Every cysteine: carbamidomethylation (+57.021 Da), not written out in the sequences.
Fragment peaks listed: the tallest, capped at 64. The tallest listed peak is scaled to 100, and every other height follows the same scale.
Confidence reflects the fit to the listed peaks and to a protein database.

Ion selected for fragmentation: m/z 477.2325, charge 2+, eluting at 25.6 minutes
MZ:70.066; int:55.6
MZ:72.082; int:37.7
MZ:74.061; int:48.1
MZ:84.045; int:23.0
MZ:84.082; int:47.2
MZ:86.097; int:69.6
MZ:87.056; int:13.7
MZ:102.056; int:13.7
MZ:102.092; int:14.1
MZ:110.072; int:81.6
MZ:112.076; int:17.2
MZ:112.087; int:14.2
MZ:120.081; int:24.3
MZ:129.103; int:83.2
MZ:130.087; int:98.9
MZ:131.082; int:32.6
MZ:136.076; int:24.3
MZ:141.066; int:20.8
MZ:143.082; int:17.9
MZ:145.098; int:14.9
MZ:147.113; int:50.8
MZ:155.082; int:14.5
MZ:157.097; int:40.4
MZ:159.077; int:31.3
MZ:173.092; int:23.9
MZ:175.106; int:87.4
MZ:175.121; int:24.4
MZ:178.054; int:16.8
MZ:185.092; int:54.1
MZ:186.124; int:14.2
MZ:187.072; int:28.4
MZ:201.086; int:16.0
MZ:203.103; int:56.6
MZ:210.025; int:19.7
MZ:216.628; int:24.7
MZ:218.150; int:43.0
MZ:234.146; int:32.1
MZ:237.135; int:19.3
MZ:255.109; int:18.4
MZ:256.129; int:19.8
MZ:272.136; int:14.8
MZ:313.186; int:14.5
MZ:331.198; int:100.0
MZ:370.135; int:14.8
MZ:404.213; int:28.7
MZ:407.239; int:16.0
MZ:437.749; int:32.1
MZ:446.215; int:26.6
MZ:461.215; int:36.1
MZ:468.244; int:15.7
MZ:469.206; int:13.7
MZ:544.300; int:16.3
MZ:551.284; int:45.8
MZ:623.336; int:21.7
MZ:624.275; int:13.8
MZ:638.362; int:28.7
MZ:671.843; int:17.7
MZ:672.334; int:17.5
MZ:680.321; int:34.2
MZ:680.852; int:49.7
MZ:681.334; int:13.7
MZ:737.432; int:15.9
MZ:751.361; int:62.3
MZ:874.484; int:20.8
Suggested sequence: TTAEFGEAK
Confidence: 0.99
PTMs: none
Chemical formula: C41H64N10O16
Calculated mass: 952.4502 Da
Precursor mass error: +0.3 ppm
Share of listed intensity explained: 40%
Source protein: YbjN domain-containing protein (Esi_0133_0037, D7FJD8)
Location: 106-114
Measured neutral mass: 952.450 Da
Assigned peaks:
MZ:70.066; int:55.6; label:?
MZ:72.082; int:37.7; label:?
MZ:74.061; int:48.1; label:a_1
MZ:84.045; int:23.0; label:Imm-E-H2O
MZ:84.082; int:47.2; label:Imm-K-NH3
MZ:86.097; int:69.6; label:?
MZ:87.056; int:13.7; label:?
MZ:102.056; int:13.7; label:Imm-E
MZ:102.092; int:14.1; label:?
MZ:110.072; int:81.6; label:?
MZ:112.076; int:17.2; label:?
MZ:112.087; int:14.2; label:?
MZ:120.081; int:24.3; label:Imm-F
MZ:129.103; int:83.2; label:y_1-H2O
MZ:130.087; int:98.9; label:y_1-NH3
MZ:131.082; int:32.6; label:?
MZ:136.076; int:24.3; label:?
MZ:141.066; int:20.8; label:?
MZ:143.082; int:17.9; label:?
MZ:145.098; int:14.9; label:?
MZ:147.113; int:50.8; label:y_1
MZ:155.082; int:14.5; label:?
MZ:157.097; int:40.4; label:?
MZ:159.077; int:31.3; label:?
MZ:173.092; int:23.9; label:?
MZ:175.106; int:87.4; label:a_2
MZ:175.121; int:24.4; label:?
MZ:178.054; int:16.8; label:?
MZ:185.092; int:54.1; label:b_2-H2O
MZ:186.124; int:14.2; label:?
MZ:187.072; int:28.4; label:?
MZ:201.086; int:16.0; label:?
MZ:203.103; int:56.6; label:b_2
MZ:210.025; int:19.7; label:?
MZ:216.628; int:24.7; label:?
MZ:218.150; int:43.0; label:y_2
MZ:234.146; int:32.1; label:?
MZ:237.135; int:19.3; label:?
MZ:255.109; int:18.4; label:?
MZ:256.129; int:19.8; label:b_3-H2O
MZ:272.136; int:14.8; label:?
MZ:313.186; int:14.5; label:?
MZ:331.198; int:100.0; label:?
MZ:370.135; int:14.8; label:?
MZ:404.213; int:28.7; label:y_4
MZ:407.239; int:16.0; label:?
MZ:437.749; int:32.1; label:?
MZ:446.215; int:26.6; label:?
MZ:461.215; int:36.1; label:?
MZ:468.244; int:15.7; label:?
MZ:469.206; int:13.7; label:?
MZ:544.300; int:16.3; label:?
MZ:551.284; int:45.8; label:y_5
MZ:623.336; int:21.7; label:?
MZ:624.275; int:13.8; label:?
MZ:638.362; int:28.7; label:?
MZ:671.843; int:17.7; label:?
MZ:672.334; int:17.5; label:?
MZ:680.321; int:34.2; label:y_6
MZ:680.852; int:49.7; label:?
MZ:681.334; int:13.7; label:?
MZ:737.432; int:15.9; label:?
MZ:751.361; int:62.3; label:y_7
MZ:874.484; int:20.8; label:?

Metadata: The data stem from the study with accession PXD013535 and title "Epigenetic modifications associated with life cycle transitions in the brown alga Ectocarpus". The biological material was derived from Ectocarpus siliculosus. Recorded for this sample: strain: Ec32; material: histones from isolated nuclei; extract: acid-extracted histones, SDS-PAGE gel band, protease digest. Proteins were subjected to digestion with trypsin. Fragmentation was carried out by HCD, with Q Exactive HF-X as the instrument.